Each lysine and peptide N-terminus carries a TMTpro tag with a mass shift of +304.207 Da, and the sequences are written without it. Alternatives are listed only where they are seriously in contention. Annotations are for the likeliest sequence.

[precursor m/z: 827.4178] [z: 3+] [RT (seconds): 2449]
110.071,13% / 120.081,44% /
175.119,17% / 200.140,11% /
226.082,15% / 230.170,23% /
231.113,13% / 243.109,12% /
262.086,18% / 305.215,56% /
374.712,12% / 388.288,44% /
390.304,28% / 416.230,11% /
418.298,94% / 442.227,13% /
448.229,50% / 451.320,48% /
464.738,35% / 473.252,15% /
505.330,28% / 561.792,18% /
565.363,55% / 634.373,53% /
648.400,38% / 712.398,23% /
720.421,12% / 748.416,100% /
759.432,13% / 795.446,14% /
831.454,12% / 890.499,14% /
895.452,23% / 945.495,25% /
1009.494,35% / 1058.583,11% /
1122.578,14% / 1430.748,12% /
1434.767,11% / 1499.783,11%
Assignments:
ion	m/z
y1 +K	451.320
y2 +N	565.363
y3 +M(+15.99)	712.398
b1 +I	418.298
b2 +S	505.330
b3 +E	634.373
b4 +N	748.416
b5 +M(+15.99)	895.452
b6 +N	1009.494
b7 +L	1122.578
y3-CH4SO	648.400
y5-CH4SO	890.499
b5-CH4SO	831.454
b6-CH4SO	945.495
b7-CH4SO	1058.583
a1	390.304
a4	720.421
internal-NQ	243.109
internal-NM(+15.99)	262.086
imm(F)	120.081
intact tag	305.215
Leading candidate: ISENM(+15.99)NLQFENQM(+15.99)NK [confident]
Modifications: oxidation on M5 and oxidation on M13; Theoretical neutral mass: 2479.2332 Da; Precursor error: -0.7 ppm; Backbone bonds with an ion: 10 of 14; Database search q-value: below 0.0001; Protein's organism: Homo sapiens; Measured neutral mass: 2479.232 Da; Order taken from the database: Q8-Q12

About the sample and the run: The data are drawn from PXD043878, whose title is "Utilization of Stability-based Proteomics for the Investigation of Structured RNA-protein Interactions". The sample was prepared from Homo sapiens. Conditions of this sample: strain: LNCaP; material: nuclear lysate. The protease used was trypsin. The fragmentation method was HCD, and the measurements were made on Orbitrap Exploris 480.